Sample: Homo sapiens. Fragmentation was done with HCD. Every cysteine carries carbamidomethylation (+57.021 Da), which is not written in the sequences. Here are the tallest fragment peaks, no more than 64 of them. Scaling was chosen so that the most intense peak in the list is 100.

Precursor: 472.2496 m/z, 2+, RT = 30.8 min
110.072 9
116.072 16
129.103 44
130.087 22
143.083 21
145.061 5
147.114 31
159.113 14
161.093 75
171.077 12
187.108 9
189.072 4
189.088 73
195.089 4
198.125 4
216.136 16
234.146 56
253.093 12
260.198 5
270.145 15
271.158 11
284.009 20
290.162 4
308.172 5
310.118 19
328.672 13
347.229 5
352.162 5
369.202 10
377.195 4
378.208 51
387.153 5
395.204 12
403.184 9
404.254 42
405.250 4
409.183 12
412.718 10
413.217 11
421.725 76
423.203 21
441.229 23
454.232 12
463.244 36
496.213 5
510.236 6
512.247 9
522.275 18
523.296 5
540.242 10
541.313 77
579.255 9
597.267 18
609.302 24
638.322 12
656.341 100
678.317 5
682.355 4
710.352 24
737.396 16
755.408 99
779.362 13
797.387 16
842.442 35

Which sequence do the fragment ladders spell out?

The neutral mass of the precursor (m/z 472.2496, 2+) is 942.485 Da.

Start at 19.018 (water plus a proton) and follow the y series from the C-terminus:
y1 147.114: +128.096 = K
y2 234.146: +87.032 = S
y3 347.229: +113.083 = L/I
y4 404.254: +57.025 = G
y5 541.313: +137.059 = H
y6 656.341: +115.028 = D
y7 755.408: +99.067 = V
y8 842.442: +87.034 = S
Remaining mass between the last y ion and MH+: 101.05 = T

The b series is read from the N-terminus and starts from a proton (1.007):
b2 189.088: +188.081 = a gap that could be G + M, or S + T
b4 403.184: +214.096 = a gap that could be D + V
b5 540.242: +137.058 = H
b6 597.267: +57.025 = G
b7 710.352: +113.085 = L/I
b8 797.387: +87.035 = S
From the final b ion to the whole peptide (MH+ minus water): 128.09 = K

Sequence matched: TSVDHGISK (theoretical mass 942.477 Da). Telling L from I takes more than these masses.

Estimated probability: 99%
Assigned peaks:
m/z 656.341: y6
m/z 755.408: y7
m/z 541.313: y5
m/z 421.725: y8(2+)
m/z 161.093: a2
m/z 189.088: b2
m/z 234.146: y2
m/z 378.208: y7(2+)
m/z 129.103: y1-H2O
m/z 404.254: y4
m/z 463.244: parent-H2O(2+)
m/z 842.442: y8
m/z 147.114: y1
m/z 710.352: b7
m/z 130.087: y1-NH3
m/z 423.203: int(DHGI)
m/z 310.118: int(DHG)
m/z 597.267: b6
m/z 737.396: y7-H2O
m/z 797.387: b8
m/z 216.136: y2-H2O
m/z 270.145: b3-H2O
m/z 159.113: int(SV-CO)
m/z 328.672: y6(2+)
m/z 395.204: int(HGIS)
m/z 171.077: b2-H2O
m/z 253.093: int(DH)
m/z 409.183: int(VDHG)
m/z 271.158: y5(2+)
m/z 540.242: b5
m/z 369.202: y7-H2O(2+)
m/z 412.718: y8-H2O(2+)
m/z 579.255: b6-H2O
m/z 512.247: a5
m/z 187.108: int(SV)
m/z 403.184: b4
m/z 110.072: immonium H
m/z 347.229: y3
m/z 308.172: int(HGI)
m/z 352.162: int(VDH)
m/z 195.089: int(HG)
m/z 682.355: a7